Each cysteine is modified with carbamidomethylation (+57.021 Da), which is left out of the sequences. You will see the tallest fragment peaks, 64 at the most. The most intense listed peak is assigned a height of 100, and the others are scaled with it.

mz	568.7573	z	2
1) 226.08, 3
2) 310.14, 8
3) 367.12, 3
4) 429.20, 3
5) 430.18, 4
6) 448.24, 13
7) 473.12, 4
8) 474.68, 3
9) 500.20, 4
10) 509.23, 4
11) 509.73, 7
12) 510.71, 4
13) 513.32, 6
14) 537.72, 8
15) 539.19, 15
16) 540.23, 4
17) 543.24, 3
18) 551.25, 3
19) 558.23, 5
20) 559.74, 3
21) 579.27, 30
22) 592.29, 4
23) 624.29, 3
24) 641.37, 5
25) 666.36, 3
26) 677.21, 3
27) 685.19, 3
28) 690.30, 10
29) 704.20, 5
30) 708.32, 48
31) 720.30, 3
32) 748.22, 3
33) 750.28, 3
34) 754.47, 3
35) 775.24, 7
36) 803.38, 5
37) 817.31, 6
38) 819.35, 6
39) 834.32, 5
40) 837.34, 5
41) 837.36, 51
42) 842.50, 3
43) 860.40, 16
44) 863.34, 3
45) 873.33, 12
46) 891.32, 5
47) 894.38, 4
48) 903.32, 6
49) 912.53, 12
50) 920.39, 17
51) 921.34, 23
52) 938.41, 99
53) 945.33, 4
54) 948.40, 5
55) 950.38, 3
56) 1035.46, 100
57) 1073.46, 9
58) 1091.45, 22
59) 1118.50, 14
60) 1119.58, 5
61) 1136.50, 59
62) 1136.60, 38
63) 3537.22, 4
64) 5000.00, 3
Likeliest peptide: TPTEEMCIR
ID confidence: confident, 99%
Calculated monoisotopic mass: 1135.5002 Da
Precursor neutral mass: 1135.500 Da
Residues whose order the peaks leave open: C7-R9
Assigned peaks: 1035.46 = y8, 938.41 = y7, 837.36 = y6, 708.32 = y5, 579.27 = y4, 920.39 = y7-H2O, 448.24 = y3, 690.30 = y5-H2O, 819.35 = y6-H2O, 558.23 = b5, 540.23 = b5-H2O, 509.23 = y8-H2O++, 429.20 = b4

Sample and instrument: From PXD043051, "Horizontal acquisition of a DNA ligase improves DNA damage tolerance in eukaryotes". The sample was taken from Adineta vaga. Sample conditions: material: whole animal soluble protein extract. The proteins were cleaved with trypsin. The mass spectrometer used for acquisition was timsTOF Pro.